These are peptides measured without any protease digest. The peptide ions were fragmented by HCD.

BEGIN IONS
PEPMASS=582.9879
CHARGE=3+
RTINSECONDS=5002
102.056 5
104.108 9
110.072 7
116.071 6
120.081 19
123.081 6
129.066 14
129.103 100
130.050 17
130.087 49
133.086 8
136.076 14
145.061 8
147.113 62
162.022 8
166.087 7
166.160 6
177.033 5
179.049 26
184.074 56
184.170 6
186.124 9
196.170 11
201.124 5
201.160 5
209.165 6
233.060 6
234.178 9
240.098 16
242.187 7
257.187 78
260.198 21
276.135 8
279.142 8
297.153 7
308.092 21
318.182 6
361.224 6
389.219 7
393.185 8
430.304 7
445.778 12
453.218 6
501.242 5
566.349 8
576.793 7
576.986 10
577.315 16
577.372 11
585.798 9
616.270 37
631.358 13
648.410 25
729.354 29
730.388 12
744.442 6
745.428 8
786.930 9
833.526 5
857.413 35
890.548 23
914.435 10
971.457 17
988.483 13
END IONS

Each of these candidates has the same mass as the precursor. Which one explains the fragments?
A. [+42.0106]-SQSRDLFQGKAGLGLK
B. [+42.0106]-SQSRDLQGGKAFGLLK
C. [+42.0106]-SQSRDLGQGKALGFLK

[+42.0106]-SQSRDLQGGKAFGLLK, choice B.

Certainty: confident, 99%
Peak annotations:
| m/z | ion |
|---|---|
| 102.056 | a1 |
| 120.081 | immonium F |
| 129.103 | y1-H2O |
| 130.050 | b1 |
| 130.087 | y1-NH3 |
| 147.113 | y1 |
| 186.124 | int. GK |
| 240.098 | b2-H2O |
| 242.187 | y2-H2O |
| 260.198 | y2 |
| 276.135 | int. AFG |
| 318.182 | int. FGL |
| 389.219 | int. AFGL |
| 430.304 | y4 |
| 445.778 | y9^2 |
| 501.242 | b4 |
| 566.349 | y11^2 |
| 576.793 | b11-H2O^2 |
| 576.986 | parent-H2O^3 |
| 577.315 | parent-NH3^3 |
| 577.372 | y5 |
| 585.798 | b11^2 |
| 616.270 | b5 |
| 648.410 | y6 |
| 729.354 | b6 |
| 745.428 | y14^2 |
| 833.526 | y8 |
| 857.413 | b7 |
| 890.548 | y9 |
| 914.435 | b8 |
| 971.457 | b9 |